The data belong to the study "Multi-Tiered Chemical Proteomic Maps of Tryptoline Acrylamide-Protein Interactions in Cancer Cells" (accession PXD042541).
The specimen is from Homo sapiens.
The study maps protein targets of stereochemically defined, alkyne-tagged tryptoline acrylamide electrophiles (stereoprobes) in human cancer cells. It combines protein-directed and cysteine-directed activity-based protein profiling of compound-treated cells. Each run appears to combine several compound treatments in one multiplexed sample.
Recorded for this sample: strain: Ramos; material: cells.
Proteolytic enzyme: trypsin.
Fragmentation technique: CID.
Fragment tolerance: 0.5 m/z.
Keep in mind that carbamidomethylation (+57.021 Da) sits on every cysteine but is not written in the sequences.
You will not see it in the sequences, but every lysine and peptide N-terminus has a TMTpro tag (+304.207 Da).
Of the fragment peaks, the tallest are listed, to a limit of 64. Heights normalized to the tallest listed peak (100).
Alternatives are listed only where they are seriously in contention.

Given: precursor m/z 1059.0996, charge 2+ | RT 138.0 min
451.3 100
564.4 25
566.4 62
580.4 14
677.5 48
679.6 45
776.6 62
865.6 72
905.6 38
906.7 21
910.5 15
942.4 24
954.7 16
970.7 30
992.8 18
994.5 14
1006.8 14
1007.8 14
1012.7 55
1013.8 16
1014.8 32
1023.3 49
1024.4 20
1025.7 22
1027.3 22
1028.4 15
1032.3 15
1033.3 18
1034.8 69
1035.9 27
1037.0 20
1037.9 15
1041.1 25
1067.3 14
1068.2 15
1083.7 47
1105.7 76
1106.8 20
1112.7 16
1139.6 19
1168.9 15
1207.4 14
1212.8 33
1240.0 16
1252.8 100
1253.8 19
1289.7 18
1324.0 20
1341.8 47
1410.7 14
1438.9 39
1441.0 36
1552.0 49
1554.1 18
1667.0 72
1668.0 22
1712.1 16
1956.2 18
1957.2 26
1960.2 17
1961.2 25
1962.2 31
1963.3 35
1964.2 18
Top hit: TGTLVEEAFWIDK
P(correct): 99%
Close rivals: none found
Monoisotopic mass: 2116.1702 Da | Error: +6.8 ppm | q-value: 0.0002 | Organism: Homo sapiens | Measured neutral mass: 2116.185 Da | Order not shown by the fragments: G2-T3
Explained peaks: y1 at 451.3, b3 at 564.4, y2 at 566.4, b4 at 677.5, y3 at 679.6, b5 at 776.6, y4 at 865.6, b6 at 905.6, b6 isotope at 906.7, y5 at 1012.7, y5 isotope at 1013.8, b7 at 1034.8, b7 isotope at 1035.9, y6 at 1083.7, b8 at 1105.7, b8 isotope at 1106.8, y7 at 1212.8, b9 at 1252.8, b9 isotope at 1253.8, y8 at 1341.8, b10 at 1438.9, y9 at 1441.0, b11 at 1552.0, y10 at 1554.1, b12 at 1667.0, b12 isotope at 1668.0, y12 at 1712.1